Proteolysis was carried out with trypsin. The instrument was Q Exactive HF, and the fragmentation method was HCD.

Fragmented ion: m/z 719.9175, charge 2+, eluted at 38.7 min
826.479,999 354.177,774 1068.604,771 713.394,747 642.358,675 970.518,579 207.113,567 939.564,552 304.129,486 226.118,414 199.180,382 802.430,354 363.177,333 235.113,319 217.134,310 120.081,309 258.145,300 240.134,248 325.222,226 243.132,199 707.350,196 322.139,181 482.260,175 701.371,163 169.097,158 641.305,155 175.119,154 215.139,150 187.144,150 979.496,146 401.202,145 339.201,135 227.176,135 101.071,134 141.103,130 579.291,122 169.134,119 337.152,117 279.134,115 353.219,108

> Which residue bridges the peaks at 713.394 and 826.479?
Gap: 113.085 | Match: leucine or isoleucine (L/I) | Residue mass: 113.084

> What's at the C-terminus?
Arginine, symbol R.

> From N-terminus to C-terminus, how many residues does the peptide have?
Residue count: 13.

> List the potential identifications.
#1 VGTIEIIAPQIER 0.99

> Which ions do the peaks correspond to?
175.119 y1 | 642.358 y5 | 713.394 y6 | 826.479 y7 | 939.564 y8 | 1068.604 y9 | 258.145 b3 | 240.134 b3-H2O | 353.219 b4-H2O | 482.260 b5-H2O | 339.201 internal-PQI | 401.202 internal-GTIE | 101.071 imm Q

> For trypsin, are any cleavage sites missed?
There are none.

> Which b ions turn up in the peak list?
b3.